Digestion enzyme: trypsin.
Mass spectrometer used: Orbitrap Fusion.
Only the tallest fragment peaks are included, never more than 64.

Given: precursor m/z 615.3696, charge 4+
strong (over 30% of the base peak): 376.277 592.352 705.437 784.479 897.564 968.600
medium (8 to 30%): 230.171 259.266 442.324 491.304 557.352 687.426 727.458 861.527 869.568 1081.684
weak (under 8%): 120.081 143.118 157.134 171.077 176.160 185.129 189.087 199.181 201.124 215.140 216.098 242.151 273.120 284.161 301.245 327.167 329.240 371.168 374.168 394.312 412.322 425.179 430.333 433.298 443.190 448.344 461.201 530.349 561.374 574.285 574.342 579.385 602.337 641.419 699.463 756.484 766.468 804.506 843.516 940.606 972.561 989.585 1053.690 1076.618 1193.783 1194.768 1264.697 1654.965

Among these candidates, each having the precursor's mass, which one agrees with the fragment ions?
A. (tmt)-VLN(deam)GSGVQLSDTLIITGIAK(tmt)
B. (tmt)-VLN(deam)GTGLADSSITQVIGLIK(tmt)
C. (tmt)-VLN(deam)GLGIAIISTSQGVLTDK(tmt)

It is C, (tmt)-VLN(deam)GLGIAIISTSQGVLTDK(tmt). Matched b and y ion counts: 4 for A, 4 for B and 19 for C.

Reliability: secure
Peak labels:
int. IA-CO 157.134
int. ST-H2O 171.077
int. IA 185.129
int. ST 189.087
int. IS 201.124
int. LT 215.140
int. SQ 216.098
cleaved tag 230.171
int. GIA 242.151
int. SQG 273.120
a1 301.245
b1 329.240
int. TSQG 374.168
y1 376.277
b2 442.324
y2 491.304
b3 557.352
y3-H2O 574.342
y3 592.352
y4-H2O 687.426
a5 699.463
y4 705.437
b5 727.458
a6 756.484
b6-H2O 766.468
b6 784.479
y5 804.506
y6-H2O 843.516
y6 861.527
a7 869.568
b7 897.564
a8 940.606
b8 968.600
y7-NH3 972.561
y7 989.585
a9 1053.690
y8 1076.618
b9 1081.684
b10 1194.768
y10 1264.697
b15 1654.965